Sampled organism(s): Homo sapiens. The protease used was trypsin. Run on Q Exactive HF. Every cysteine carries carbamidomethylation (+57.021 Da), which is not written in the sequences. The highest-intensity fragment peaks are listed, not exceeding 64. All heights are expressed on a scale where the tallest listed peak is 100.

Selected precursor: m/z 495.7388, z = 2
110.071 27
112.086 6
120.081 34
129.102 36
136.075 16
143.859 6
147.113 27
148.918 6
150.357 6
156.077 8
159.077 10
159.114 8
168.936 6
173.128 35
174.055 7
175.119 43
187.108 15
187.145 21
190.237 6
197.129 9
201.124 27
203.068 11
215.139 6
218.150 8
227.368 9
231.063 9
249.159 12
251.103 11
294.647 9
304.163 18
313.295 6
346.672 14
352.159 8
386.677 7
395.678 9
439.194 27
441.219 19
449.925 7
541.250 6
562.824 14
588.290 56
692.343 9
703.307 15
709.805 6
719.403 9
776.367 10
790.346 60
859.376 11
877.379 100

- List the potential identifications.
  ISSDFHER - strong

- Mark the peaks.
  * 110.071 = Imm-H
* 112.086 = Imm-R-NH3
* 120.081 = Imm-F
* 173.128 = a2
* 175.119 = y1
* 201.124 = b2
* 203.068 = internal SD
* 294.647 = y4 2+
* 304.163 = y2
* 352.159 = y5 2+
* 386.677 = y6-H2O 2+
* 395.678 = y6 2+
* 439.194 = y7 2+
* 441.219 = y3
* 588.290 = y4
* 703.307 = y5
* 790.346 = y6
* 859.376 = y7-H2O
* 877.379 = y7

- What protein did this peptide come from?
  Transmembrane 9 superfamily member 2 (TM9SF2, Q99805), residues 196 to 203.

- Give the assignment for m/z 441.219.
  Identity of m/z 441.219: y3 - the last 3 residues (HER), charge 1+.